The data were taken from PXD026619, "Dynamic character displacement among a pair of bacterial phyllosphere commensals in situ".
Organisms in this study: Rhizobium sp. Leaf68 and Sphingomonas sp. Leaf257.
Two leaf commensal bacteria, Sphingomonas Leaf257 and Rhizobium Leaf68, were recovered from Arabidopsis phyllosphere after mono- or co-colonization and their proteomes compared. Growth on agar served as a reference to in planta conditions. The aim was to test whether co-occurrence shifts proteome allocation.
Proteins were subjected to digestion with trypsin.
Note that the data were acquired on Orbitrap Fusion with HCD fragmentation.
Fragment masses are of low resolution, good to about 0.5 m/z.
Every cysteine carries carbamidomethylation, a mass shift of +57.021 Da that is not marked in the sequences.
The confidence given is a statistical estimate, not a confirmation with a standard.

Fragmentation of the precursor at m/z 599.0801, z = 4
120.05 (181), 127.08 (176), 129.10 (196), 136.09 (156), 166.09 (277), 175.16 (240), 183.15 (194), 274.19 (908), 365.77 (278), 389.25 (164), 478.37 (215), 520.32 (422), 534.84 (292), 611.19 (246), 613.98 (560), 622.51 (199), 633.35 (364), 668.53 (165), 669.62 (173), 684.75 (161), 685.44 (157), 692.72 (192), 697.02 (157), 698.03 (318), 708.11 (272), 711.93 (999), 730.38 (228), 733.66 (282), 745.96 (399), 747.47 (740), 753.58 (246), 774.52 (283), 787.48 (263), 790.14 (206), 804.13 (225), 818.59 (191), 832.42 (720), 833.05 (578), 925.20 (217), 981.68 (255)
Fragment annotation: 175.16 -> y1, 274.19 -> y2, 389.25 -> y3, 520.32 -> y4, 633.35 -> y5, 730.38 -> y6, 365.77 -> y6(2+), 787.48 -> y7, 745.96 -> y20(3+), 478.37 -> b9(2+), 613.98 -> b11(2+), 698.03 -> b13(2+), 747.47 -> b14(2+), 804.13 -> b15(2+), 832.42 -> b16(2+)
Proposed peptide: GTIDLEAVRRDPAVLGPLMDVR, high
PTMs: none | Chemical formula: C103H177N31O32S | Backbone bonds with an ion: 12 of 21 | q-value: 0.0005